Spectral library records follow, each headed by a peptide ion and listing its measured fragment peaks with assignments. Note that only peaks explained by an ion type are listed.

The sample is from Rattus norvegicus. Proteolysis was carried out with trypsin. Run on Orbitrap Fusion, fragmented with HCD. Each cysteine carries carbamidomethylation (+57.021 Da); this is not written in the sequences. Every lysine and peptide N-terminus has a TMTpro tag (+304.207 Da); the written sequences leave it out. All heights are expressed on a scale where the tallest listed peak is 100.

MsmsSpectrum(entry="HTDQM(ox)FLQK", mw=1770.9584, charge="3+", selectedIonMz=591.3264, peaks=[
    (120.081,27,"imm(F)"),
    (221.641,11,"b1++"),
    (226.164,3,"y1++"),
    (272.164,7,"b2++"),
    (281.680,8,"y2-NH3++"),
    (305.215,52,"tag ion"),
    (320.673,13,"b3-H2O++"),
    (329.678,57,"b3++"),
    (384.703,18,"b4-H2O++"),
    (385.193,5,"b4-NH3++"),
    (393.708,100,"b4++"),
    (414.279,15,"a1"),
    (442.274,38,"b1"),
    (451.321,74,"y1"),
    (458.220,10,"b5-H2O++"),
    (458.711,4,"b5-NH3++"),
    (467.226,46,"b5++"),
    (543.322,7,"b2"),
    (561.369,9,"y2-H2O"),
    (562.353,26,"y2-NH3"),
    (579.380,36,"y2"),
    (658.349,47,"b3"),
    (692.465,14,"y3"),
    (786.408,16,"b4"),
    (839.530,6,"y4")
])
P(correct): 99%